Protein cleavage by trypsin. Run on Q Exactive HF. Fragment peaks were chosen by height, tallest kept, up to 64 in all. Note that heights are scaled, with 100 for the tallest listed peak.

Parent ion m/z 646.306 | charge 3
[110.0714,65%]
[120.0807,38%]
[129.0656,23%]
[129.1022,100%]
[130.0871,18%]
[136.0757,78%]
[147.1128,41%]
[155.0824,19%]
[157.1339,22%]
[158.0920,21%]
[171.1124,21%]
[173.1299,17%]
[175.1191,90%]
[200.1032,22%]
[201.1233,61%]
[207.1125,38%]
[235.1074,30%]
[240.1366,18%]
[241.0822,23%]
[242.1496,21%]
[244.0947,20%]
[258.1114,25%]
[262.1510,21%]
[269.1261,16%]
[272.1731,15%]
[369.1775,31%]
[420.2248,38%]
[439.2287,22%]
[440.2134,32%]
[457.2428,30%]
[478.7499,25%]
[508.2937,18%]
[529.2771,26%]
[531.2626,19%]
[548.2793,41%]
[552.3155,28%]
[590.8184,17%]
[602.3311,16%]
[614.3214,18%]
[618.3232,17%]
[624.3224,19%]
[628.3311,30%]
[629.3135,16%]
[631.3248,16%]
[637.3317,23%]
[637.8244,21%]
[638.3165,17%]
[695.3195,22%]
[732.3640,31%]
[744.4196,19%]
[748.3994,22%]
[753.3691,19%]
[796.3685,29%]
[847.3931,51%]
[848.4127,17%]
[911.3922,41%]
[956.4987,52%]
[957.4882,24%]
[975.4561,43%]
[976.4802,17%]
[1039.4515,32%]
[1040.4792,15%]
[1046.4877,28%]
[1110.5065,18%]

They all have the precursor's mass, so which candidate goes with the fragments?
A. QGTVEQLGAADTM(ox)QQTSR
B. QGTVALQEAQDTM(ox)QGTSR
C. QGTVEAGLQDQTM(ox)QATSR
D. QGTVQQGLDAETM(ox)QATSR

Option B, QGTVALQEAQDTM(ox)QGTSR.

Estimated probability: 99%
Matched peaks:
158.0920: a2
175.1191: y1
262.1510: y2
269.1261: b3-H2O
369.1775: b4-NH3
420.2248: y4
439.2287: b5-H2O
440.2134: b5-NH3
457.2428: b5
531.2626: y5-NH3
548.2793: y5
552.3155: b6-H2O
695.3195: y6
732.3640: y7-CH4SO
796.3685: y7
847.3931: y8-CH4SO
911.3922: y8
975.4561: y9-CH4SO
1039.4515: y9
1046.4877: y10-CH4SO
1110.5065: y10